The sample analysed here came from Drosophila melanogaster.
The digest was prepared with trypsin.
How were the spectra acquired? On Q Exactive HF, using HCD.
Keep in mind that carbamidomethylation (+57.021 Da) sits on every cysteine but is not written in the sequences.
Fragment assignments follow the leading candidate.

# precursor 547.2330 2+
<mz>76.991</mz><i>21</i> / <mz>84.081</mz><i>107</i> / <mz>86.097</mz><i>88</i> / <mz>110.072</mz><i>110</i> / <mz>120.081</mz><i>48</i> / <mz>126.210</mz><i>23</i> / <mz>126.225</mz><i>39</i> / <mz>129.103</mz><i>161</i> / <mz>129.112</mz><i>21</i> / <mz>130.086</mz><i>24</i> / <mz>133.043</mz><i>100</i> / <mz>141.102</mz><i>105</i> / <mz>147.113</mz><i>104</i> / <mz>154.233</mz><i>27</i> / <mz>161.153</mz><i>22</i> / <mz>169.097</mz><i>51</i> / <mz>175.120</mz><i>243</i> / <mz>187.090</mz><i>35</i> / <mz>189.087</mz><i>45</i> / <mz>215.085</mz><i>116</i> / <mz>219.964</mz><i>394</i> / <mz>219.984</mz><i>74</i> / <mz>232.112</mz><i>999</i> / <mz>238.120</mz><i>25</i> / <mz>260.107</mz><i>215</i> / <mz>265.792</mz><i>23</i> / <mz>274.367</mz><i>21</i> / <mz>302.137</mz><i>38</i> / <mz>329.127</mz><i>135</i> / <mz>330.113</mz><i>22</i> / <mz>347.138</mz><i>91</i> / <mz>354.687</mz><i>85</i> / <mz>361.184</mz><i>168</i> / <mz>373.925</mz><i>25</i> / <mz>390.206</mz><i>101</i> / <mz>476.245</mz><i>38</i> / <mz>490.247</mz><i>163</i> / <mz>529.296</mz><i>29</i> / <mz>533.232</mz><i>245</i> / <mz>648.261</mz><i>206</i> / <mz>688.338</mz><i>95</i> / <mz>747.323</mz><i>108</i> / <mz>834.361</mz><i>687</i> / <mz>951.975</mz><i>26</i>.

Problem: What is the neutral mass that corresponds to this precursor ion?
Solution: 1092.451 Da; that is (m/z − 1.00728) times 2.

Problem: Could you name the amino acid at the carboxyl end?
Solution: Arginine (R).

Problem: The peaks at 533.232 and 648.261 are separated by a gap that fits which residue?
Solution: Observed 115.029, residue mass 115.027, matched to aspartate (D).

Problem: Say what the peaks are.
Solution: 175.12 is y1+; 361.18 is y3+; 533.23 is y5+; 648.26 is y6+; 747.32 is y7+; 834.36 is y8+; 260.11 is b2+; 347.14 is b3+; 329.13 is b3-H2O+; 133.04 is a1+; 232.11 is a2+; 302.14 is internal SVD; 129.11 is immonium R

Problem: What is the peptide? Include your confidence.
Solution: CVSVDGDADR - very strong, 99%

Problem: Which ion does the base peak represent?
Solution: The ion at m/z 232.112 is a2+, corresponding to the first 2 residues (CV), charge 1+, minus CO.

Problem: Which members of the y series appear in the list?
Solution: y1, y3, y5, y6, y7 and y8.

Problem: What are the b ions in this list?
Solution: b2 and b3.

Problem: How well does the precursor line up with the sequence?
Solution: Error +0.8 ppm vs. calculated m/z 547.2326.